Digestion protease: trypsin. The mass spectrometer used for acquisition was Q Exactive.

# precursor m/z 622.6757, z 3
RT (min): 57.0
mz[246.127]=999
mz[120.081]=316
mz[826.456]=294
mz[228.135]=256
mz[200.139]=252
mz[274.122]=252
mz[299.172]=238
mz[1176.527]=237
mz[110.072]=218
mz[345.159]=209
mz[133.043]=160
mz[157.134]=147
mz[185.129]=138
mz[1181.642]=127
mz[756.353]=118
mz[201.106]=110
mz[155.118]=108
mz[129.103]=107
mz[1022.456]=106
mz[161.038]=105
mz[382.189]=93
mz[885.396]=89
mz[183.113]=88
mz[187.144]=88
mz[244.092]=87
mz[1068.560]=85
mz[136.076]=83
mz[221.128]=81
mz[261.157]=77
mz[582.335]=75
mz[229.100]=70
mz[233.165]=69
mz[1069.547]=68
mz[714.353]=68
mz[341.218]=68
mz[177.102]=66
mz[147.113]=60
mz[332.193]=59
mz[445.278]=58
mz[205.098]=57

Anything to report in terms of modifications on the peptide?
Yes, this peptide has carbamidomethylation on C1.

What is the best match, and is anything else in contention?
  C[Carbamidomethyl]IAINILNQPFHLANK, near certain

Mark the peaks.
  110.07 immonium H
  120.08 immonium F
  129.10 y1-H2O
  133.04 a1
  147.11 y1
  157.13 internal-IA-CO
  185.13 internal-IA
  200.14 internal-IN-CO
  228.14 internal-IN
  246.13 a2
  261.16 y2
  274.12 b2
  299.17 internal-AIN
  332.19 y3
  341.22 internal-INI
  345.16 b3
  382.19 internal-PFH
  445.28 y4
  582.34 y5
  826.46 y7
  1068.56 y9
  1181.64 y10
Probable second peptide in the scan: ITFLDTPGHEAFTMMR/3 at m/z 622.97, with y6 756.35, y7 885.40, y8 1022.46, y10 1176.53